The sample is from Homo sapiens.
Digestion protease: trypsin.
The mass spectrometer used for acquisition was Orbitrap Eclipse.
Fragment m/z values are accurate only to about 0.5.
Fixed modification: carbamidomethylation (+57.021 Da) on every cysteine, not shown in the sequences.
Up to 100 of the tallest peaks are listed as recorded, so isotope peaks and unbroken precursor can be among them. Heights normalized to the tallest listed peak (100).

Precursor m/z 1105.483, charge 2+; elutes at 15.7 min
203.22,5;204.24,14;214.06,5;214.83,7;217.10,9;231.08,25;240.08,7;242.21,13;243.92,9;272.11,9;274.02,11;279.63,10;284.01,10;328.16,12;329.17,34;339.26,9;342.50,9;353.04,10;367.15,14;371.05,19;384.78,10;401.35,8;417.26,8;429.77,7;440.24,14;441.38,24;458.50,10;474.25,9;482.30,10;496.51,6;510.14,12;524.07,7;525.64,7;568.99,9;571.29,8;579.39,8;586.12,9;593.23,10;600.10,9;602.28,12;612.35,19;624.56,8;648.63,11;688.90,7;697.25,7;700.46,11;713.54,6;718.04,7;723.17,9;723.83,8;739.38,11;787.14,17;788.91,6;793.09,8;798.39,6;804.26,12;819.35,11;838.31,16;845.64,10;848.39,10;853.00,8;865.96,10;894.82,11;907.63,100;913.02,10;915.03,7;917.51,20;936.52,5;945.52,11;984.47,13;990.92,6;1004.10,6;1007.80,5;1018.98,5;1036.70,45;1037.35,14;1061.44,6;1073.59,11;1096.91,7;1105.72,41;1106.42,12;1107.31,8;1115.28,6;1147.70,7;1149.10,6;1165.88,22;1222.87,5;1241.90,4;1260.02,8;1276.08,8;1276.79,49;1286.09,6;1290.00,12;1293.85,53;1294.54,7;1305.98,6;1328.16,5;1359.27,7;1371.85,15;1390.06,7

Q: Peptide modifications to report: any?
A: No, none.

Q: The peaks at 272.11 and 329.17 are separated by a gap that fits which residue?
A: gap=57.06; residue=glycine (G); residue mass=57.02

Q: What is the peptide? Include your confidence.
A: DSQGDTEALQEEPSHQEGPR, 0.99

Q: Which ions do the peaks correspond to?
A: 272.11 y_2, 329.17 y_3, 458.50 y_4, 907.63 y_8, 1036.70 y_9, 1165.88 y_10, 1293.85 y_11, 203.22 b_2, 917.51 b_9, 441.38 y_4-NH3, 1147.70 y_10-H2O, 1276.79 y_11-NH3